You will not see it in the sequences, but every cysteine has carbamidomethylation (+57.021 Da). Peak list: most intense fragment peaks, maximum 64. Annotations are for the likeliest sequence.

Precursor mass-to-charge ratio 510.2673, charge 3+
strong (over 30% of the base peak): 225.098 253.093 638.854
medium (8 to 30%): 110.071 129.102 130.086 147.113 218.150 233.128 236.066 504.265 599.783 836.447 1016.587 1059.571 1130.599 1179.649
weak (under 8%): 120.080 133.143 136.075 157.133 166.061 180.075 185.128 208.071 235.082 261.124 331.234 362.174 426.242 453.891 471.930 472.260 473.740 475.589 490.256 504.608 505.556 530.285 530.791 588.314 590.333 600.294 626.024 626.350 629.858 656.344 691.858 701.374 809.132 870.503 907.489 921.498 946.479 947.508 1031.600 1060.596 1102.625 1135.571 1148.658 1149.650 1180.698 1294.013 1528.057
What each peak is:
147.113,y1
218.150,y2
331.234,y3
1016.587,y8
1179.649,y9
590.333,y9^2
638.854,y10^2
426.242,y10^3
253.093,b2
599.783,b9^2
129.102,y1-H2O
130.086,y1-NH3
235.082,b2-H2O
225.098,a2
504.265,precursor-H2O^3
157.133,int(LA-CO)
185.128,int(LA)
233.128,int(PY-CO)
261.124,int(PY)
362.174,int(PYT)
110.071,immonium H
136.075,immonium Y
Rank 1: DHPYTWRIELAK
P(correct): 99%
PTMs: none
Precursor mass error: -2.2 ppm
Matched intensity: 68%
Measured neutral mass: 1527.780 Da
Order taken from the database: D1-H2, T5-E9

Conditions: Sample species: Homo sapiens. Digestion enzyme: trypsin. Spectra were acquired by HCD fragmentation.